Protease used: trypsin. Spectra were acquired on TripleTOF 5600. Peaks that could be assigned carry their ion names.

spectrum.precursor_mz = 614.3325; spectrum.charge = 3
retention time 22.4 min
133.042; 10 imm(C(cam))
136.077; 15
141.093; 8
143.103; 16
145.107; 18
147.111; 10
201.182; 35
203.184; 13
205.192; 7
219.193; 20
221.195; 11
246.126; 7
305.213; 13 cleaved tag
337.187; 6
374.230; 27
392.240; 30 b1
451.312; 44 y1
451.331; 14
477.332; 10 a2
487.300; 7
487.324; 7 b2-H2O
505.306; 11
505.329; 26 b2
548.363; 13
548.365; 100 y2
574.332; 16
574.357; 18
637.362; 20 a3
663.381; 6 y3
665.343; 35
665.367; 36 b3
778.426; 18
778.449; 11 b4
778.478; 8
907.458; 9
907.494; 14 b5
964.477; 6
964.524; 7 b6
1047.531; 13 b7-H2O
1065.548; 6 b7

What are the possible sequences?
  (+304.21)-SLC(+57.02)LEGTLDPK(+304.21) (0.99)

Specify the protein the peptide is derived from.
Subtilisin-like protease SBT1.3 (Ahy_B09g100183, A0A444XX17), residues 406 to 416; it is shared, with other genes numbering 1.

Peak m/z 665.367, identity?
The annotation at m/z 665.367 is b3, which stands for the first 3 residues (SLC), charge 1+.

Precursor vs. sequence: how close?
Using the theoretical m/z of 614.3481, one obtains an error of -25.4 ppm.